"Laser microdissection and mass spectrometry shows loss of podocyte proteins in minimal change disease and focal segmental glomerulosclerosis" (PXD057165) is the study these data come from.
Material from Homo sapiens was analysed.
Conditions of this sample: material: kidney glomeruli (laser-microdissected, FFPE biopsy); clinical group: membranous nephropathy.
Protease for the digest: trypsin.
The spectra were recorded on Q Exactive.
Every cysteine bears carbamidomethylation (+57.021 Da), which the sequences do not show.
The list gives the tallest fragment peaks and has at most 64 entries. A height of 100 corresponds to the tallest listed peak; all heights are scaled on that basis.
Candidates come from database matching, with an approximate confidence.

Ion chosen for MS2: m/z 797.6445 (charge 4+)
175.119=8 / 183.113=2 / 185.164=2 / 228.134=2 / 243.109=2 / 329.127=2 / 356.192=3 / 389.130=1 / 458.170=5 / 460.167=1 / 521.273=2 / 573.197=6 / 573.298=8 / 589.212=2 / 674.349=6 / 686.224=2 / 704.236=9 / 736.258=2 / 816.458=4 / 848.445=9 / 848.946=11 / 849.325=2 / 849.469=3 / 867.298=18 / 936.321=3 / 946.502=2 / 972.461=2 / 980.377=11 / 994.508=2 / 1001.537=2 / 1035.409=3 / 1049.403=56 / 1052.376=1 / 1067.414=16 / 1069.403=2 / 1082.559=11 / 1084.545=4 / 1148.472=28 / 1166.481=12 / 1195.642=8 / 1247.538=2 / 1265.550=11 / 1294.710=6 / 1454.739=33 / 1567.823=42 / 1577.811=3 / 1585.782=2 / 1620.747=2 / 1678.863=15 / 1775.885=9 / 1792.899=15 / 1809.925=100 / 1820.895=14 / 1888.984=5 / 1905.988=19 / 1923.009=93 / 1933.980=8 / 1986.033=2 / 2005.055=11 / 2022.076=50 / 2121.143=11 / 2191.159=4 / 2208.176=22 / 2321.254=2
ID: MPCAEDYLSVVLNQLCVLHEK(me)TPVSDR (90%)
Elemental formula: C137H223N37O44S3; Mass error: -0.7 ppm; Matched intensity: 90%; Bond coverage: 20 of 26; Order not fixed by the main ion series: M1-C3, H19-E20, P23-D26
Fragment annotation:
1809.93  y15
1923.01  y16
1049.40  b9-H2O
2022.08  y17
1567.82  y13
1454.74  y12
1148.47  b10-H2O
2208.18  y19
1905.99  y16-NH3
867.30  b7
1067.41  b9
1678.86  y14-NH3
1792.90  y15-NH3
1166.48  b10
1082.56  y9
848.95  y14++ iso1
2121.14  y18
2005.06  y17-NH3
980.38  b8
1265.55  b11
848.45  y14++
704.24  b6
1195.64  y10
175.12  y1
573.30  y5
1294.71  y11
674.35  y6
573.20  internal PCAED
458.17  internal PCAE
816.46  y7
2191.16  y19-NH3
356.19  internal LNQ
736.26  internal PCAEDY
1620.75  b14
589.21  b5
243.11  internal NQ
1247.54  b11-H2O
2321.25  y20
329.13  internal PCA
686.22  b6-H2O
228.13  internal LN
389.13  b3
460.17  b4